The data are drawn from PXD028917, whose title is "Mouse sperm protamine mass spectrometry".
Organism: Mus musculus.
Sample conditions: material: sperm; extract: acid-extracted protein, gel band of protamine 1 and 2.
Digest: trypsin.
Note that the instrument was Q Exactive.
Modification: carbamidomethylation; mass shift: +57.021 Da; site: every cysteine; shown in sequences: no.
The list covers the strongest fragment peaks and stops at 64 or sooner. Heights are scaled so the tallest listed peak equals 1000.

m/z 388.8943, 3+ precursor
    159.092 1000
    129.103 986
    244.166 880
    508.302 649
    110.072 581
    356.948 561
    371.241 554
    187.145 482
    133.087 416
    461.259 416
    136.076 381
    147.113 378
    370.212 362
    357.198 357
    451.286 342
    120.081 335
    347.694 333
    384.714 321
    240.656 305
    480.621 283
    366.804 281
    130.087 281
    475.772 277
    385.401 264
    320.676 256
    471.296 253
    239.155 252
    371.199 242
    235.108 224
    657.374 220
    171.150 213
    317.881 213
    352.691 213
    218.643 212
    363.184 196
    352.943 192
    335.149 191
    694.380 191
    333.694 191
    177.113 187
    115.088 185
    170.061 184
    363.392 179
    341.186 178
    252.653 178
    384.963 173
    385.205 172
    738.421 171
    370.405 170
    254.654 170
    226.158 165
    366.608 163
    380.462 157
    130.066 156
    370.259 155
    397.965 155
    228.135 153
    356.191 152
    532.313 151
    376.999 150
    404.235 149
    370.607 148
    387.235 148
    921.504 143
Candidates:
#1 TIRHWINPK (prob. 99%)
Molecular formula: C54H85N17O12 | Calculated mass: 1163.6564 Da | Bonds covered: 8 of 8 | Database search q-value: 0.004 | Specificity: one end was not made by the enzyme | Order not fixed by the main ion series: none
Peak labels:
y1	147.113
y2	244.166
y4	471.296
y5	657.374
y7++	475.772
y8++	532.313
b3	371.241
b4	508.302
b4++	254.654
b5	694.380
b5++	347.694
b6++	404.235
b7	921.504
b7++	461.259
y1-H2O	129.103
y1-NH3	130.087
y3-NH3	341.186
y5-NH3++	320.676
a2	187.145
IN internal	228.135
H immonium	110.072
W immonium	159.092